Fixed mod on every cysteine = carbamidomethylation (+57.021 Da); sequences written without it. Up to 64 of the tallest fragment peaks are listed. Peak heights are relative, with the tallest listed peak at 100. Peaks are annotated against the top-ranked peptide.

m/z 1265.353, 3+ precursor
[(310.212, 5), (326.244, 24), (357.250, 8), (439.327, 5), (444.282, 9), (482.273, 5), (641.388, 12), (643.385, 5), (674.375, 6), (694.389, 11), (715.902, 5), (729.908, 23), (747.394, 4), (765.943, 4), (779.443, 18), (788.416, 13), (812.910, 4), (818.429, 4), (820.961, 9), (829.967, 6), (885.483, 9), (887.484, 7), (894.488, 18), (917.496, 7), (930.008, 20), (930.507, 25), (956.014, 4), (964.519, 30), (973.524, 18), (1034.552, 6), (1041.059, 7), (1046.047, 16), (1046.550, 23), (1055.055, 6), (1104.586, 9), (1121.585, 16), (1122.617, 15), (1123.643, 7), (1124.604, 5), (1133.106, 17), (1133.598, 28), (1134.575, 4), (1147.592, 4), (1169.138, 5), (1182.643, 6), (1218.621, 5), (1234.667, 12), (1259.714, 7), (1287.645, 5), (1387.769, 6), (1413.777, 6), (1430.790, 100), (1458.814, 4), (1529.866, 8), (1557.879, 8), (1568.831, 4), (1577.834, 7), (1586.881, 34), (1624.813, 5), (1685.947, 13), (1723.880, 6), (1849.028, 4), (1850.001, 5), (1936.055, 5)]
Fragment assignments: 1430.79 (y13), 1586.88 (y15), 964.52 (b18-H2O++), 930.51 (b17++ 13C), 326.24 (b3), 729.91 (b13++), 1046.55 (b19-NH3++), 930.01 (b17++), 973.52 (b18++), 779.44 (b14++), 894.49 (b16++), 1133.11 (b21++), 1046.05 (b19-H2O++), 1121.59 (y10), 788.42 (y7), 1685.95 (y16), 1234.67 (y11), 641.39 (b6), 694.39 (b12++), 820.96 (b15-H2O++), 885.48 (b16-H2O++), 444.28 (y4), 1104.59 (b20++), 1557.88 (b14), 357.25 (y3), 1529.87 (y14), 1259.71 (b11), 887.48 (y8), 1055.06 (b19++), 829.97 (b15++), 1034.55 (y9), 1413.78 (y13-NH3), 674.38 (y6), 1182.64 (b22++), 1387.77 (b12), 482.27 (internal-DPRI), 715.90 (y13++), 1936.06 (y18), 310.21 (internal-PVI), 643.39 (internal-PVISFV), 439.33 (b4), 1568.83 (y29-NH3++), 1849.03 (y17), 1458.81 (b13), 747.39 (internal-PRIDHQ)
Putative peptide: LLVISDPRIDHQAVTEASYVGVPVISFVNTESPLK
Match probability: 0.99
Modifications: none; Matched intensity: 82%; Bond coverage: 23 of 34; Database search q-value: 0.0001; Source protein: Small ribosomal subunit protein uS2 (rps-0, P46769); Taxon: Caenorhabditis elegans; Order taken from the database: L1-V3, S5-D6, P7-H11, P23-V24, T30-E31, P33-K35

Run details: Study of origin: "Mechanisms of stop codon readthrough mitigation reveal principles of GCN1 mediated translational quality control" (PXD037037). The study's record names Caenorhabditis elegans and Homo sapiens. Digestion protease: trypsin. Measured on Q Exactive HF (HCD).